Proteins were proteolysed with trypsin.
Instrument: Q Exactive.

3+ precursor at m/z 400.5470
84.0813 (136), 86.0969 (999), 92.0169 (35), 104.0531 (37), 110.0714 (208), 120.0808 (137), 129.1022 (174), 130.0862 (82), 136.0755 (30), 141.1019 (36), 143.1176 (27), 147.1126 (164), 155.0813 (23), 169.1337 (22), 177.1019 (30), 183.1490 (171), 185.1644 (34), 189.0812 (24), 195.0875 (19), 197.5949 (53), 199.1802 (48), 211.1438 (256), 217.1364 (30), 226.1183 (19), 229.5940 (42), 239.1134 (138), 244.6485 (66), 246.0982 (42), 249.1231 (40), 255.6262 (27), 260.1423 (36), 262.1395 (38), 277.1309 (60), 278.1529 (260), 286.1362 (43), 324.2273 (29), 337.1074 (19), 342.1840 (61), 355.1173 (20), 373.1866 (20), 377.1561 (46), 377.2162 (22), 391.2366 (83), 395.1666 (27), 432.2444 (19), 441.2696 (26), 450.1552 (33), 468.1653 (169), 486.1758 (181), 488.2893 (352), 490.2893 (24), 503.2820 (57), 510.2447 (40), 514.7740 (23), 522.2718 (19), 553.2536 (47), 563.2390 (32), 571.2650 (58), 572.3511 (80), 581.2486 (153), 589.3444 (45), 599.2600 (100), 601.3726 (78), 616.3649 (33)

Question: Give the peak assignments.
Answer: 147.11 is y1 +K, 278.15 is y2 +M, 391.24 is y3 +L, 488.29 is y4 +P, 244.65 is y4^2+, 601.37 is y5 +L, 239.11 is b2 +HT, 486.18 is b4 +C[Carbamidomethyl]S, 599.26 is b5 +I, 129.10 is y1-H2O, 130.09 is y1-NH3, 260.14 is y2-H2O, 468.17 is b4-H2O, 581.25 is b5-H2O, 571.27 is a5, 183.15 is internal-LP-CO, 211.14 is internal-LP, 324.23 is internal-ILP, 342.18 is internal-PLM, 84.08 is imm K-NH3, 86.10 is imm L/I, 104.05 is imm M, 110.07 is imm H

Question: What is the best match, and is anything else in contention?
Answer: HTC[Carbamidomethyl]SILPLMK (0.99)
Probably co-isolated: APGFAHLAGLDK (3+), giving 226.12 is b3, 262.14 is y2, 373.19 is b4, 432.24 is y4, 503.28 is y5, 616.36 is y6